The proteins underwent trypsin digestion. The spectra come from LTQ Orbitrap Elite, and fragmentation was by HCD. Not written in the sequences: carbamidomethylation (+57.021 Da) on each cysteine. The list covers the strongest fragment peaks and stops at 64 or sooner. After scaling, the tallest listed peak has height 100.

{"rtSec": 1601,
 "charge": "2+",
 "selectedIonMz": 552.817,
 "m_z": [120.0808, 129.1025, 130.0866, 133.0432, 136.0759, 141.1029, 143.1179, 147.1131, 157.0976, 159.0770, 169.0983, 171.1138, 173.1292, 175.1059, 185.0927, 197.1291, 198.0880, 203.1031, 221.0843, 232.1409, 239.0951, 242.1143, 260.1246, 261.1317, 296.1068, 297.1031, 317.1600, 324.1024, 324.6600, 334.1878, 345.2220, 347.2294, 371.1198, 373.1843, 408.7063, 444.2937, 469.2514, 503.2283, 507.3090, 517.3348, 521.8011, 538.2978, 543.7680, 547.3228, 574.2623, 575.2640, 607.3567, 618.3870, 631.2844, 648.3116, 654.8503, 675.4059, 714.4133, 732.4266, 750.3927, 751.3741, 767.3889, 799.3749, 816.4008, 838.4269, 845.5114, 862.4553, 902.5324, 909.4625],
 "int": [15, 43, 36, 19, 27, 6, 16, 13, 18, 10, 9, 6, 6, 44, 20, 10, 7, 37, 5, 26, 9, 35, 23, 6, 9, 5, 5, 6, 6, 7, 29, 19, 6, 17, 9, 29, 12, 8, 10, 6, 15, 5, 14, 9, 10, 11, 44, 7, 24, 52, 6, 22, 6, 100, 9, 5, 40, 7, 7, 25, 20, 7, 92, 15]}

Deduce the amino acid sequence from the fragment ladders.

Charge 2+ and m/z 552.817 put the neutral mass of the precursor at 1103.619 Da.

y series | from C-terminus | start H2O + H+ (19.018):
y1 147.1131: +128.0953 = K
y3 347.2294: +200.1163 = a mass that would fit L/I + S, or T + V
y5 517.3348: +170.1054 = a mass that would fit A + V, or G + L/I
y6 618.3870: +101.0522 = T
y7 675.4059: +57.0189 = G
y8 732.4266: +57.0207 = G
y9 845.5114: +113.0848 = L/I
y10 902.5324: +57.0210 = G
Gap from the last y ion to MH+: 202.09 = a mass that would fit A + M, or T + T

From a start of one proton (1.007), the b ions read from the N-terminal end:
b2 203.1031: +202.0958 = a mass that would fit A + M, or T + T
b3 260.1246: +57.0215 = G

Combined: <gap 202.0958>GLGGT<gap 170.1054><gap 200.1163>K. These steps give only the mass of each gap. I and L are not distinguished.

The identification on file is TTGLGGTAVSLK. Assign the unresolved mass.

202.0958 Da is TT, whose residues add up to 202.095.
170.1054 Da is AV, whose residues add up to 170.106.
200.1163 Da is SL, whose residues add up to 200.116.
Whole peptide: calculated 1103.619 Da, measured 1103.619.

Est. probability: 0.99
Peak identities: 732.4266 y8, 902.5324 y10, 175.1059 a2, 129.1025 y1-H2O, 203.1031 b2, 130.0866 y1-NH3, 242.1143 b3-H2O, 260.1246 b3, 675.4059 y7, 845.5114 y9, 185.0927 b2-H2O, 347.2294 y3, 143.1179 int(GL-CO), 147.1131 y1, 159.0770 int(TG), 618.3870 y6, 517.3348 y5, 714.4133 y8-H2O, 171.1138 int(GL)